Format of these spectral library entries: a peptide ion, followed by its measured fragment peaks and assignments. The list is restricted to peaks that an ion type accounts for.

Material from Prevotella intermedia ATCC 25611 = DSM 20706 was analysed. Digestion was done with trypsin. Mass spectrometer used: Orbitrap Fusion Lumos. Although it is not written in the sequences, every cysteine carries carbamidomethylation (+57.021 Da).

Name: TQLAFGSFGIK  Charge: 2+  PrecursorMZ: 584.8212
86.096	7	immonium L/I
120.080	4	immonium F
129.102	2	y1-H2O
130.086	2	y1-NH3
147.113	6	y1
185.128	2	int(LA)
202.119	5	a2
212.103	7	b2-H2O
213.087	3	b2-NH3
230.113	100	b2
317.218	9	y3
325.187	3	b3-H2O
326.171	4	b3-NH3
343.198	19	b3
349.151	3	int(GSFG)
397.209	2	b4-NH3
414.235	4	b4
464.287	8	y4
525.292	6	y10-H2O++
551.319	6	y5
608.340	28	y6
755.408	47	y7
826.445	66	y8
921.517	3	y9-H2O
939.529	83	y9
1050.560	7	y10-NH3
Match probability: 99%

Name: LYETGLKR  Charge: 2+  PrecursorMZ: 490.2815
86.096	33	immonium L/I
102.055	1	immonium E
136.076	51	immonium Y
175.119	14	y1
249.160	81	a2
265.118	5	int(YE-CO)
277.155	24	b2
278.682	1	y5-H2O++
286.188	1	y2-NH3
287.687	5	y5++
293.113	6	int(YE)
303.214	3	y2
343.203	11	y6-H2O++
352.208	7	y6++
394.161	1	int(YET)
406.197	3	b3
416.298	2	y3
424.735	4	y7-H2O++
433.740	24	y7++
473.319	18	y4
481.276	3	precursor-H2O++
556.356	1	y5-H2O
557.341	2	y5-NH3
574.367	49	y5
685.399	10	y6-H2O
703.409	100	y6
848.461	2	y7-H2O
866.472	32	y7
Match probability: 99%